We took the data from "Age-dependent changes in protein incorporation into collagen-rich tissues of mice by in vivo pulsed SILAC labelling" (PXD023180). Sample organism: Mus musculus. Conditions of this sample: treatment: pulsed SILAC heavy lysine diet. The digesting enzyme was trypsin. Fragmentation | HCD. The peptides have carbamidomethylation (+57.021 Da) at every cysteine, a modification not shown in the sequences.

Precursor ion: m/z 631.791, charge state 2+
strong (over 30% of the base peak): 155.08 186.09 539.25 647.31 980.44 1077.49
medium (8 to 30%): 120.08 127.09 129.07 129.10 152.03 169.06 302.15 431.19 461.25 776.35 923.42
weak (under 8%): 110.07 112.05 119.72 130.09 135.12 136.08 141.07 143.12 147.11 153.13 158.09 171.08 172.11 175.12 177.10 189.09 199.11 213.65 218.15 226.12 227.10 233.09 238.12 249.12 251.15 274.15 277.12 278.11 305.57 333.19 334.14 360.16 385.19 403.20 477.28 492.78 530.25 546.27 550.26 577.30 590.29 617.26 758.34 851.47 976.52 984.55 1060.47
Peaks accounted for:
175.12,y1+
333.19,y3+
461.25,y4+
590.29,y5+
647.31,y6+
776.35,y7+
923.42,y8+
980.44,y9+
1077.49,y10+
539.25,y10++
186.09,b2+
758.34,y7-H2O+
1060.47,y10-NH3+
530.25,y10-H2O++
169.06,b2-NH3+
158.09,a2+
127.09,PG-CO internal
155.08,PG internal
226.12,QP internal
249.12,FE-CO internal
277.12,FE internal
302.15,PGF internal
334.14,GFE internal
431.19,PGFE internal
617.26,PGFEGE internal
120.08,Imm-F
Peptide call: GQPGFEGEQGTR
Confidence: confident, 99%
Close rivals: -
Mods: none
Formula: C52H79N17O20
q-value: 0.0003
Protein: Collagen alpha-3(VI) chain (Col6a3, E9PWQ3)
Location: 2213-2224
Measured neutral mass: 1261.567 Da
Termini: one end was not made by the enzyme